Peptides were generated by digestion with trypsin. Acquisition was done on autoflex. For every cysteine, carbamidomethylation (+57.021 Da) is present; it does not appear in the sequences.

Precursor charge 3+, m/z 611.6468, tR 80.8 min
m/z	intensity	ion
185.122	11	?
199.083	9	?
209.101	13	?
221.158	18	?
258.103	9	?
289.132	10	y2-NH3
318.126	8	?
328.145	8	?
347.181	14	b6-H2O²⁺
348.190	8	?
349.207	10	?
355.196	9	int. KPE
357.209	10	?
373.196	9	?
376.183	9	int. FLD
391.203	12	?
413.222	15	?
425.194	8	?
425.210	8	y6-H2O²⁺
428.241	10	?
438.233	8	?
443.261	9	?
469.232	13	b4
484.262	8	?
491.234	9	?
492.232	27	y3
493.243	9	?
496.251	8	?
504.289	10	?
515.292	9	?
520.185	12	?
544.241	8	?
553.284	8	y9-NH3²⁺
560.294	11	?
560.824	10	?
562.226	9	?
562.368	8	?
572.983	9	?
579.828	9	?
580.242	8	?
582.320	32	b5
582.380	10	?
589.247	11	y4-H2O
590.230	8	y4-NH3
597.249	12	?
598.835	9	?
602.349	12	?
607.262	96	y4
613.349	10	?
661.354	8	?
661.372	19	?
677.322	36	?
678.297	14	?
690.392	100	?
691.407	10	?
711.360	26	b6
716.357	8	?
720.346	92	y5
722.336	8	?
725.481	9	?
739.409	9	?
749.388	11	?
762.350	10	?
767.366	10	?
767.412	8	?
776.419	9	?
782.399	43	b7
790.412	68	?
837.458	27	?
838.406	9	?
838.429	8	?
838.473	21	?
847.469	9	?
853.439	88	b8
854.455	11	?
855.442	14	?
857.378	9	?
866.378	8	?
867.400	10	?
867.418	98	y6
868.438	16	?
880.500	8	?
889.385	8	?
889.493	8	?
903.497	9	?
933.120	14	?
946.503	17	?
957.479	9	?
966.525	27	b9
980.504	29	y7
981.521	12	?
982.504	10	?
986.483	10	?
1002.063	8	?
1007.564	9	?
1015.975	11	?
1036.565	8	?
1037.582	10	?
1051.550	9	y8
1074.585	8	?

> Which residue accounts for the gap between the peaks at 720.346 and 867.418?
gap=147.072; residue=phenylalanine (F); residue mass=147.068

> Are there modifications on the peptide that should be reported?
No modification to report.

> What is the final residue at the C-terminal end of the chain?
Arginine (R).

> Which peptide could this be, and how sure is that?
NKPEIEAALFLDWMR
Confidence in the match: 99%

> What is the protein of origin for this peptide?
Dystrophin (DMD, P11532), residues 3272 to 3286.

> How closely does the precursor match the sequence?
Error in ppm: -5.7 (calculated m/z 611.6503).